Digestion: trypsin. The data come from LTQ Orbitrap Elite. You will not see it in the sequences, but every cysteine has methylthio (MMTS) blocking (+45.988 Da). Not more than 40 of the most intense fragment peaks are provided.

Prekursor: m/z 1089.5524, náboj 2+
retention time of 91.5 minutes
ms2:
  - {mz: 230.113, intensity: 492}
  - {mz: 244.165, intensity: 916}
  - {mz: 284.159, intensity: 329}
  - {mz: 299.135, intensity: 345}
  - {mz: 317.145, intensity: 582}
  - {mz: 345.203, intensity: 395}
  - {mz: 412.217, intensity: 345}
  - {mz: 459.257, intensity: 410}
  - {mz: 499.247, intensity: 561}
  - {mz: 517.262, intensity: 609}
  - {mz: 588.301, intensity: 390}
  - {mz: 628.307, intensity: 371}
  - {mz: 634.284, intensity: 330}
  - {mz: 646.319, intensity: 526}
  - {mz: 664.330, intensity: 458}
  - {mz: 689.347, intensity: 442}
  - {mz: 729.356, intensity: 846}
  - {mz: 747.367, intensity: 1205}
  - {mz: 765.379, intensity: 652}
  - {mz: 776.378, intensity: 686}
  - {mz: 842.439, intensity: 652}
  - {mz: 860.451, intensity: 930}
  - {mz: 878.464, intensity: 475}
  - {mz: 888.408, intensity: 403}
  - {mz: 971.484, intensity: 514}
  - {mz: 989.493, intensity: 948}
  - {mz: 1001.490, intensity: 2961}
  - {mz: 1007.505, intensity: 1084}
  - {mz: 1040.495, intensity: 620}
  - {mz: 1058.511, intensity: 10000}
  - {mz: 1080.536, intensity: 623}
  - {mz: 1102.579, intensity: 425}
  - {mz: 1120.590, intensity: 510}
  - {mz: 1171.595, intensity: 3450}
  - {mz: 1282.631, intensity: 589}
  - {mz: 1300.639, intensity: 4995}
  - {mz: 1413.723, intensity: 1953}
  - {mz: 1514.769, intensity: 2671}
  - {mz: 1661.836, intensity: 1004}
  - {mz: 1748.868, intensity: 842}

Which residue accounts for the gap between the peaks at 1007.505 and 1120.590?
Observed difference: 113.085. Matching residue: leucine or isoleucine (L/I). Residue mass: 113.084.

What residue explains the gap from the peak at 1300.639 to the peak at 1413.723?
Gap: 113.084 | Match: leucine or isoleucine (L/I) | Residue mass: 113.084

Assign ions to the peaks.
244.165 y2 +PK | 459.257 y4 +NT | 588.301 y5 +E | 689.347 y6 +T | 776.378 y7 +S | 1001.490 y9 +PQ | 1058.511 y10 +G | 1171.595 y11 +I | 1300.639 y12 +E | 1413.723 y13 +I | 1514.769 y14 +T | 1661.836 y15 +F | 1748.868 y16 +S | 989.493 y18^2 +TQ | 517.262 b5 | 664.330 b6 +F | 765.379 b7 +T | 878.464 b8 +I | 1007.505 b9 +E | 1120.590 b10 +I | 1040.495 y10-H2O | 1282.631 y12-H2O | 284.159 b3-H2O | 412.217 b4-H2O | 499.247 b5-H2O | 646.319 b6-H2O | 747.367 b7-H2O | 860.451 b8-H2O | 1102.579 b10-H2O | 1080.536 precursor-H2O^2 | 230.113 int TQ | 299.135 int STQ-H2O | 317.145 int STQ

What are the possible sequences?
1. LSTQSFTIEIGPQSTENTPK, probability 99%

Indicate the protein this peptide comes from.
MACPF domain-containing protein (POCTA_138.1.T0030119, A0A8S1RWS6, Paramecium octaurelia), residues 291 to 310; number of other genes with the same peptide: 1.

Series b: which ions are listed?
b5, b6, b7, b8, b9 and b10.